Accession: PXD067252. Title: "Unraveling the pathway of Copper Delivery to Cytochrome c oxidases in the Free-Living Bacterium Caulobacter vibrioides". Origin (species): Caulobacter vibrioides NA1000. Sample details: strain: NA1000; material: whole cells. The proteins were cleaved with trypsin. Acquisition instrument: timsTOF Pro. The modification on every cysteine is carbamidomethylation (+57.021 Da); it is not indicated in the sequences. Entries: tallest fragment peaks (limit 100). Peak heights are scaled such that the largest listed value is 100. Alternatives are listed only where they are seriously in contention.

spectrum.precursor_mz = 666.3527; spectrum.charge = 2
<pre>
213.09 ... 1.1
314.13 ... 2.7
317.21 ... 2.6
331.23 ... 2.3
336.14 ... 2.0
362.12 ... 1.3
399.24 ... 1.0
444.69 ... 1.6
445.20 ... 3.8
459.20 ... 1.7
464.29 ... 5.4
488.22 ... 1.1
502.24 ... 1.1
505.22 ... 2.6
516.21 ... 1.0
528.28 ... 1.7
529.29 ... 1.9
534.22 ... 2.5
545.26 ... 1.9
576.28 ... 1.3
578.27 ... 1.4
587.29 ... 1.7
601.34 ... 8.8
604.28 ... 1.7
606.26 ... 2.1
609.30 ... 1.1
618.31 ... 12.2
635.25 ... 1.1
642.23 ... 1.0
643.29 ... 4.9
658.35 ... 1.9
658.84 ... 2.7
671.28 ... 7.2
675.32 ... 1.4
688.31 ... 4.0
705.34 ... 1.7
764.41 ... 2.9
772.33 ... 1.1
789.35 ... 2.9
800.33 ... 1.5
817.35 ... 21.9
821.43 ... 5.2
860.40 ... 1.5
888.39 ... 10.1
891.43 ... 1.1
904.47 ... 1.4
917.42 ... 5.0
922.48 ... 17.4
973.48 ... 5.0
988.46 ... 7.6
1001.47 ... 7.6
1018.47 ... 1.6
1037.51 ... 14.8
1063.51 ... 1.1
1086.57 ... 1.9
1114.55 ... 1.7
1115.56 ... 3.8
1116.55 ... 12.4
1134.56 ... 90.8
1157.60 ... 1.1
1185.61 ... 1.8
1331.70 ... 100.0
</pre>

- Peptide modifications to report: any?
  No, nothing to report.

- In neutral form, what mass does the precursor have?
  By the relation M = (m/z − 1.00728) × 2, M is 1330.691 Da.

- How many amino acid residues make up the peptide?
  11 residues long.

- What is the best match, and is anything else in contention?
  RLEECEALIAK
Assignment confidence: 0.99

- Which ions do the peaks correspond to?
  331.23 y3 | 336.14 b5-NH3²⁺ | 399.24 b3 | 444.69 b7²⁺ | 528.28 b4 | 671.28 b5-NH3 | 688.31 b5 | 800.33 b6-NH3 | 817.35 b6 | 888.39 b7 | 973.48 a8 | 1001.47 b8 | 1086.57 a9 | 1114.55 b9 | 1157.60 y10-H2O | 1185.61 b10 | 1331.70 precursor

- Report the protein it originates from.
  ATP-binding protein Uup (uup, Q45978), residues 540 to 550.

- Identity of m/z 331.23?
  The peak at m/z 331.23 is y3: the last 3 residues (IAK), charge 1+.

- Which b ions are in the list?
  b3, b4, b5, b6, b7, b8, b9 and b10.